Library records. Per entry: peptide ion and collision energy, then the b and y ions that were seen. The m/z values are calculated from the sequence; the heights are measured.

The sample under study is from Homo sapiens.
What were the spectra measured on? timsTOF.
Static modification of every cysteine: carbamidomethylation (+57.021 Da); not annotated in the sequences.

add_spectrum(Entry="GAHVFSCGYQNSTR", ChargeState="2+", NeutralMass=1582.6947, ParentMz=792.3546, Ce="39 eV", peaks={266.125: (100, "b3"), 1221.511: (42, "b11"), 477.242: (35, "y4"), 365.193: (30, "b4"), 1219.516: (27, "y10"), 1072.448: (18, "y9"), 985.416: (16, "y8"), 825.385: (12, "y7")})

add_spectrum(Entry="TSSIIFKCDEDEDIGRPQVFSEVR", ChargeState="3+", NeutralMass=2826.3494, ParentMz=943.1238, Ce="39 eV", peaks={937.481: (100, "b8"), 1163.542: (100, "y19++"), 766.397: (87, "y13++"), 644.362: (84, "y11++"), 823.910: (75, "y14++"), 1025.960: (71, "y17++"), 649.356: (65, "b6"), 502.287: (62, "b5"), 1090.008: (52, "y18++"), 389.203: (45, "b4"), 1296.578: (13, "b11"), 1277.592: (11, "b22++")})

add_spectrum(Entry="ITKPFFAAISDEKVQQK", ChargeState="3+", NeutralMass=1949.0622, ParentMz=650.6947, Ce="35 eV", peaks={961.495: (100, "y8"), 538.811: (79, "b10++"), 755.899: (78, "y13++"), 876.498: (72, "b8"), 573.312: (68, "y10++"), 537.793: (62, "y9++"), 682.364: (61, "y12++"), 630.393: (58, "y5"), 759.436: (58, "y6"), 804.425: (56, "y14++"), 367.715: (55, "b6++"), 608.830: (50, "y11++"), 403.230: (50, "y3"), 1320.683: (40, "b12"), 403.234: (39, "b7++"), 868.473: (39, "y15++"), 481.251: (38, "y8++"), 502.298: (38, "y4"), 805.461: (36, "b7"), 874.463: (35, "y7"), 587.355: (30, "b5"), 734.424: (28, "b6"), 1074.579: (27, "y9"), 1145.616: (25, "y10"), 918.996: (24, "y16++")})

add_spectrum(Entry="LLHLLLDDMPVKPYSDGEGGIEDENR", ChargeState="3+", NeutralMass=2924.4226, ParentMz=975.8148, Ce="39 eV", peaks={833.371: (100, "y15++"), 662.274: (99, "y5"), 418.204: (98, "y3"), 694.902: (91, "b12++"), 931.432: (81, "y17++"), 364.234: (77, "b3"), 1168.521: (73, "y21++"), 996.952: (71, "y18++"), 703.487: (69, "b6"), 477.318: (63, "b4"), 590.402: (55, "b5"), 1075.465: (54, "y10"), 818.513: (47, "b7"), 1281.605: (40, "y23++"), 1047.532: (30, "b19++"), 1277.524: (22, "y12"), 933.540: (11, "b8"), 1225.063: (10, "y22++")})